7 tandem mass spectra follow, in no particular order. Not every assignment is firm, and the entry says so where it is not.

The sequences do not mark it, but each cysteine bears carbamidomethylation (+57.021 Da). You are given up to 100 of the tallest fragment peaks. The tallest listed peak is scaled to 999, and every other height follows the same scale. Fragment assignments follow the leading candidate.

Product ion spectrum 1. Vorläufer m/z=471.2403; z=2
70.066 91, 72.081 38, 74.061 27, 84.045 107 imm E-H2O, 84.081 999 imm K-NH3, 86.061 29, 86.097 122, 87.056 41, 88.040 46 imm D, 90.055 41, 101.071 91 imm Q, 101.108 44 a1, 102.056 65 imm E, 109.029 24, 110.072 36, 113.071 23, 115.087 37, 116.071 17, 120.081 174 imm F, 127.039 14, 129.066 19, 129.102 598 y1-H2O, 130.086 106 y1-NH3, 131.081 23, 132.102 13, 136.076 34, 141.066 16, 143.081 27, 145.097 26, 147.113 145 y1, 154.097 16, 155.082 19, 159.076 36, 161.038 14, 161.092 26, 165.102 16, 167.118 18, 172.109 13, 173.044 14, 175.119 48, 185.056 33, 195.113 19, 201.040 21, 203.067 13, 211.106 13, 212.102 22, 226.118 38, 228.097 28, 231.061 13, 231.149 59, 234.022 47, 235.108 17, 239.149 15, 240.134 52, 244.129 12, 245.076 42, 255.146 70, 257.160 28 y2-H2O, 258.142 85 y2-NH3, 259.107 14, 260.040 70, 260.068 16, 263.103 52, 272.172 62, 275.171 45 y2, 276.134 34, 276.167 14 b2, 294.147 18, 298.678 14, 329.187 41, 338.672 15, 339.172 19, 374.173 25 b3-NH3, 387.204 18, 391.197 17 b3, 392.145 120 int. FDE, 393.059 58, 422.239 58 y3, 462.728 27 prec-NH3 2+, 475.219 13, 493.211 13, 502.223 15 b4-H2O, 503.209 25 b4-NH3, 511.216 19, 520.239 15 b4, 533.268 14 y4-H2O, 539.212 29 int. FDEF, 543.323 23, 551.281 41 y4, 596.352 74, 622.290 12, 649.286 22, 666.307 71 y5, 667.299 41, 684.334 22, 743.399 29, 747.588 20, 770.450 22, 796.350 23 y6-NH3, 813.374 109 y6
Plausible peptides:
1. KFDEFQK - 99%
Calculated monoisotopic mass: 940.4654 Da | Cleavages seen: 6 of 6

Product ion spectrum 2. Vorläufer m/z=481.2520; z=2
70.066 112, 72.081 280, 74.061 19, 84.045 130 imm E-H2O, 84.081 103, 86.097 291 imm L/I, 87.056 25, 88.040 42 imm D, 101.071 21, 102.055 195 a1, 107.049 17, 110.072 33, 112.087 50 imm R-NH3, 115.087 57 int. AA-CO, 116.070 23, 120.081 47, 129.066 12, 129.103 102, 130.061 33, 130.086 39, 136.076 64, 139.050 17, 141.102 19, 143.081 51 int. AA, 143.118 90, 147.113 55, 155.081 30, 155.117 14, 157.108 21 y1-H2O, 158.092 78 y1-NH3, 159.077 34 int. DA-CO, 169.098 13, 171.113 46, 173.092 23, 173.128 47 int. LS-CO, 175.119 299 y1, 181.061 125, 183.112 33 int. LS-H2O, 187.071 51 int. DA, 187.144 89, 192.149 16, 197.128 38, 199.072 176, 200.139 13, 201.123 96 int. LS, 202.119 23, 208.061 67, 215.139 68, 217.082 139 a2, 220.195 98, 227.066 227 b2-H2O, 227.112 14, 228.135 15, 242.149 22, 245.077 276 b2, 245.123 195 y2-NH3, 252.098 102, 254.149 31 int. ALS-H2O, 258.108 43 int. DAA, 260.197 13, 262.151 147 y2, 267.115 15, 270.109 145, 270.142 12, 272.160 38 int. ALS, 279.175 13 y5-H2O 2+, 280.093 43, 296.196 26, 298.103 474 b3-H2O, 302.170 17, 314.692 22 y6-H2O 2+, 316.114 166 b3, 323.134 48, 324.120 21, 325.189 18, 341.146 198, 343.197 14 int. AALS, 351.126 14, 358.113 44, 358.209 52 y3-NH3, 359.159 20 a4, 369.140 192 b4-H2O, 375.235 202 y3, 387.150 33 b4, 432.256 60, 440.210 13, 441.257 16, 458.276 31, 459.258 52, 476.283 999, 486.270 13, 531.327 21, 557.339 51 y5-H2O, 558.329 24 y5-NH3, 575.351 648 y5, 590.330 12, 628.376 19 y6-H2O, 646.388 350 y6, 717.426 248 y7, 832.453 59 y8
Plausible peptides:
1. EDAALSISR - 99%
Calculated monoisotopic mass: 960.4876 Da | Cleavages seen: 7 of 8

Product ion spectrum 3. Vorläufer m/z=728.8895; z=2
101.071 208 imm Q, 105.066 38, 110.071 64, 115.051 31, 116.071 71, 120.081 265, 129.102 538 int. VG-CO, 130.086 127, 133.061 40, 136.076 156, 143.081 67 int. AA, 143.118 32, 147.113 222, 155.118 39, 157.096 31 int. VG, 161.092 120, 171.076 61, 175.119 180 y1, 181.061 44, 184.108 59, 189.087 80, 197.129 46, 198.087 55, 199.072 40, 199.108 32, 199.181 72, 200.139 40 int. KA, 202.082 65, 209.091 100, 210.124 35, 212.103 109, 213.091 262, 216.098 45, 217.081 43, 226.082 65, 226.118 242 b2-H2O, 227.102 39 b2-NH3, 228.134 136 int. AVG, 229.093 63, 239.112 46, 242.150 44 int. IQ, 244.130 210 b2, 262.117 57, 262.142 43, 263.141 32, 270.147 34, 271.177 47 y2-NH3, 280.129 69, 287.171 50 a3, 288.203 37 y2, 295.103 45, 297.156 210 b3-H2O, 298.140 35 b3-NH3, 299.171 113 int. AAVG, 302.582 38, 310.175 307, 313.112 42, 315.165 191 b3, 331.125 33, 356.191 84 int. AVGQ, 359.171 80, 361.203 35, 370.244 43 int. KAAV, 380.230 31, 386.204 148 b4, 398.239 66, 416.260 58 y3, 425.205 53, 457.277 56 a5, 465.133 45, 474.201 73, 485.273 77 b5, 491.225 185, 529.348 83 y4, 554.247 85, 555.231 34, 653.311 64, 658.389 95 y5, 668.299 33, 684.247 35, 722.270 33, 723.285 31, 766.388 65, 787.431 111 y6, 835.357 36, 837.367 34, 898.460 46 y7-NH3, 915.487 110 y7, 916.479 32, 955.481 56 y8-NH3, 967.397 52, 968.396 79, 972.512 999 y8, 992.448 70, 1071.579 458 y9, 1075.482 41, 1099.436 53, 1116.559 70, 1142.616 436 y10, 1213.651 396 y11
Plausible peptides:
1. DKAAVGQEEIQLR - 99%
Calculated monoisotopic mass: 1455.7682 Da | Cleavages seen: 11 of 12

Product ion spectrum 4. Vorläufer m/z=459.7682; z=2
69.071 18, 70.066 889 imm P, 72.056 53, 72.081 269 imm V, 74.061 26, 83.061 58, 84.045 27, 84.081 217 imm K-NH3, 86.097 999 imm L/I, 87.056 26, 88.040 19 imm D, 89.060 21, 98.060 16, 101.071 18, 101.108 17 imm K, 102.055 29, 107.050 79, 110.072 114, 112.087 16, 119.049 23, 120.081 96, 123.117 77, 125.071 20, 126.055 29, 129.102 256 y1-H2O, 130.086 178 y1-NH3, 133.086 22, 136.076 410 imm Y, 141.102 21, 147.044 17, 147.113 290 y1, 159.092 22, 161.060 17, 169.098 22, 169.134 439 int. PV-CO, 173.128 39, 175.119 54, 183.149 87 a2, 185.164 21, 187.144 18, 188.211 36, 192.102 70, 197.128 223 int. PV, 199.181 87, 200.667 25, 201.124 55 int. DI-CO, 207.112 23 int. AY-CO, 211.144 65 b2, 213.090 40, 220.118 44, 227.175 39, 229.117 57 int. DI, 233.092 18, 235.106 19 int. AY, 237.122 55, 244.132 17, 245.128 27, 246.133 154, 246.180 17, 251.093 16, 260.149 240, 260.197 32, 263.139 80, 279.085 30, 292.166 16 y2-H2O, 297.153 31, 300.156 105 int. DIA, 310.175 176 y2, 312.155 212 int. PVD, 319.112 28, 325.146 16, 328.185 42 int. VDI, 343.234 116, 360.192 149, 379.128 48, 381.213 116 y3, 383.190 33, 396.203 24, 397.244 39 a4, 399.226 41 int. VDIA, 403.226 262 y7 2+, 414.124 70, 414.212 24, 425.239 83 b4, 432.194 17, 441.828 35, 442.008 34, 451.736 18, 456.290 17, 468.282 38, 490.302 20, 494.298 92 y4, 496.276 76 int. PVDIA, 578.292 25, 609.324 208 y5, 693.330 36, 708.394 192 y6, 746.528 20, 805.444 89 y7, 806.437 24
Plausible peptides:
1. LPVDIAYK - 99%
Calculated monoisotopic mass: 917.5222 Da | Cleavages seen: 7 of 7

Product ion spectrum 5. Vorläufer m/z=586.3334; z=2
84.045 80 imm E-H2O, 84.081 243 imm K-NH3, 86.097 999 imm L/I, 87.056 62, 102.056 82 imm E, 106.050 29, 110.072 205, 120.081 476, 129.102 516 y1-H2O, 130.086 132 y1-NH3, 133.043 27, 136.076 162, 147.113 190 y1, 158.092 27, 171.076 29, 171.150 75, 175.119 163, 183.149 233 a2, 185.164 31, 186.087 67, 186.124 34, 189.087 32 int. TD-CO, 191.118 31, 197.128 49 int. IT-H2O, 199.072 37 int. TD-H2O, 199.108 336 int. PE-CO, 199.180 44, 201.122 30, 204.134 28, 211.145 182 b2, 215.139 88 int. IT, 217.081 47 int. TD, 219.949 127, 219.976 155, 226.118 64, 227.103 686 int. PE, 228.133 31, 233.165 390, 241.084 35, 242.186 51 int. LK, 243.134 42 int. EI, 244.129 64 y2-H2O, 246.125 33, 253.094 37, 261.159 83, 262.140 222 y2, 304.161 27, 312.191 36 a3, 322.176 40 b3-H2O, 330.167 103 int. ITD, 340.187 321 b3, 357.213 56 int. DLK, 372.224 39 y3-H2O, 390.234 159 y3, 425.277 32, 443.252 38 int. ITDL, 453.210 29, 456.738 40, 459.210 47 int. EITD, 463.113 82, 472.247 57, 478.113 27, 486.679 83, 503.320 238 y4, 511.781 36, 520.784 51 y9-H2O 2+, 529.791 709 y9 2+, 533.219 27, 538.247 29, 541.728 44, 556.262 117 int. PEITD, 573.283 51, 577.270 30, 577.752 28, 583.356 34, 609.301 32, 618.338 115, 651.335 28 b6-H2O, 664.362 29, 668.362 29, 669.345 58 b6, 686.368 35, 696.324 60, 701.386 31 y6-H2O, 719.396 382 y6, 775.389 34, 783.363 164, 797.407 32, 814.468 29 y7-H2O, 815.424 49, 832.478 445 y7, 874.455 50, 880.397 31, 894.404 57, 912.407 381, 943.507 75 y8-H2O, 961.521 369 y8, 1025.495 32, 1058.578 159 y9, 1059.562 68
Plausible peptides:
1. LPEITDLKDK - 99%
Calculated monoisotopic mass: 1170.6496 Da | Cleavages seen: 8 of 9

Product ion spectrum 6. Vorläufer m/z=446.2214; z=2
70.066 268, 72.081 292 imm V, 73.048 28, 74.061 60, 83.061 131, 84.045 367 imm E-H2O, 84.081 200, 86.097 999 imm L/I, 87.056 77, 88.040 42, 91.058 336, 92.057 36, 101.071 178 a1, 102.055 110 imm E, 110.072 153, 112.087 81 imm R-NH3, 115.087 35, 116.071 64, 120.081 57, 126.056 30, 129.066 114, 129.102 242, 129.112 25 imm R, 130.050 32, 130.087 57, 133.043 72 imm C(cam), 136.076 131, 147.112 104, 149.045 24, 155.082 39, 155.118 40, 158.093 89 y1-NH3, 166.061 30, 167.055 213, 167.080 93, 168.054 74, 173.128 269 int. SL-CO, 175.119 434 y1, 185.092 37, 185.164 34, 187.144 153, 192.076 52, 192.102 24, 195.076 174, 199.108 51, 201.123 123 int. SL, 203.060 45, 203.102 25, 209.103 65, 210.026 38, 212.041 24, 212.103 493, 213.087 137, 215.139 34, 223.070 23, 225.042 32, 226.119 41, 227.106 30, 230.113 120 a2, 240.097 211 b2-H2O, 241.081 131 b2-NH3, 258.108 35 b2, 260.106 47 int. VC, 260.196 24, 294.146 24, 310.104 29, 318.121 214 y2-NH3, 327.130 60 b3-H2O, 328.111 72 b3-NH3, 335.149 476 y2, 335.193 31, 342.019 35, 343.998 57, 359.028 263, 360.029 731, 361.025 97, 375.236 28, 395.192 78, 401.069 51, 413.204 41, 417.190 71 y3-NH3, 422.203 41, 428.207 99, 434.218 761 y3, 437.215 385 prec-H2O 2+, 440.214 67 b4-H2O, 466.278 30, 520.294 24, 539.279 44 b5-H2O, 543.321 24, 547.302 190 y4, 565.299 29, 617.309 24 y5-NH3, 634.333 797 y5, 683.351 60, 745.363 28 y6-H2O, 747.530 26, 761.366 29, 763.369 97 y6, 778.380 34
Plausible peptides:
1. QESLVCR - 99%
Calculated monoisotopic mass: 890.4280 Da | Cleavages seen: 6 of 6

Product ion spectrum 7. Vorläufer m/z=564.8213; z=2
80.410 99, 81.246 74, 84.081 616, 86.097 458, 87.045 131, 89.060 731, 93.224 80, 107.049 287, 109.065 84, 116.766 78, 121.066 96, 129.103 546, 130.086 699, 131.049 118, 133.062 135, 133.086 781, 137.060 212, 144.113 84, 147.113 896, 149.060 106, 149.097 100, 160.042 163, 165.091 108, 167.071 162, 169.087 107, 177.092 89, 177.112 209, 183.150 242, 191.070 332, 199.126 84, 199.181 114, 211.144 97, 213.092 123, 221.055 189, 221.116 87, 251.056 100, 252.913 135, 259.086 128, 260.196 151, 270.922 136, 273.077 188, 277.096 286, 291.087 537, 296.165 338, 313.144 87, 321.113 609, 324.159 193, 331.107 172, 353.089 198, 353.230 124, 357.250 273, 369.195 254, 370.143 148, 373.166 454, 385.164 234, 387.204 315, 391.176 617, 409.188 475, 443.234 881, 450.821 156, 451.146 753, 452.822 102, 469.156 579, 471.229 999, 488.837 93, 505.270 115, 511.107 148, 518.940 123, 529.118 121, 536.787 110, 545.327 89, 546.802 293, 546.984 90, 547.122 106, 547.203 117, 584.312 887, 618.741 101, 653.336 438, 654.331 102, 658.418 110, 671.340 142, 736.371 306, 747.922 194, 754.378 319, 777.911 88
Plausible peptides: no reliable match

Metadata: The proteins underwent trypsin digestion. The instrument in this experiment was Q Exactive HF; ions were fragmented by HCD.